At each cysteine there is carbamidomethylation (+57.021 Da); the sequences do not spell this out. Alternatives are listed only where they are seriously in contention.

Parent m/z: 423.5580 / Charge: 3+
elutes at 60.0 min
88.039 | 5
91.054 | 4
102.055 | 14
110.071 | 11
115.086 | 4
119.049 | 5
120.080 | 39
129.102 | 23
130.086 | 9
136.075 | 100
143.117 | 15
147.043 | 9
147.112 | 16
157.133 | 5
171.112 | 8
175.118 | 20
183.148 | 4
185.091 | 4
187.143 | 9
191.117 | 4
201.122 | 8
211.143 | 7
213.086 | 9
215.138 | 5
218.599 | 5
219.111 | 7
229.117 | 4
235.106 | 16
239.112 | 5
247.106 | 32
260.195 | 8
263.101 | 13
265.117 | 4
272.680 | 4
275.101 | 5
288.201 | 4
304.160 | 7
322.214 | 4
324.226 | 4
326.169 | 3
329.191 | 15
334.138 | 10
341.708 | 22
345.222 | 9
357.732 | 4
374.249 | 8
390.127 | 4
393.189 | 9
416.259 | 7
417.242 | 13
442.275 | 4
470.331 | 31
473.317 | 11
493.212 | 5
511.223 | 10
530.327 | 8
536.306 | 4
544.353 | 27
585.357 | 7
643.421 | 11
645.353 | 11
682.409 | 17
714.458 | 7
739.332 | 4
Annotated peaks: 88.039 [imm(D)] | 102.055 [a1] | 120.080 [imm(F)] | 129.102 [y1-H2O] | 130.086 [y1-NH3] | 136.075 [imm(Y)] | 147.112 [y1] | 265.117 [a2] | 272.680 [y5²⁺] | 275.101 [b2-H2O] | 322.214 [y6²⁺] | 334.138 [internal-DFA] | 357.732 [y7²⁺] | 374.249 [y3] | 390.127 [b3-H2O] | 473.317 [y4] | 544.353 [y5] | 643.421 [y6] | 714.458 [y7]
Peptide candidates:
- EYDFAVAVARK (confidence 0.99)
Modifications: none; Elemental formula: C58H89N15O17; Matched intensity: 42%; Bond coverage: 6 of 10; Protein's organism: Sparus aurata; Measured neutral mass: 1267.652 Da; Residues the ladder does not order: E1-F4, A9-R10

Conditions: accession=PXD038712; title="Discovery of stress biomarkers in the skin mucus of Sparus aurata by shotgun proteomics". The sample is from Sparus aurata. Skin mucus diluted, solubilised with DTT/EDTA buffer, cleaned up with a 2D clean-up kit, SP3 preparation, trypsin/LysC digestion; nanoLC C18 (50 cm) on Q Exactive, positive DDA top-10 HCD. Proteins were cut into peptides with trypsin. Acquired on Q Exactive.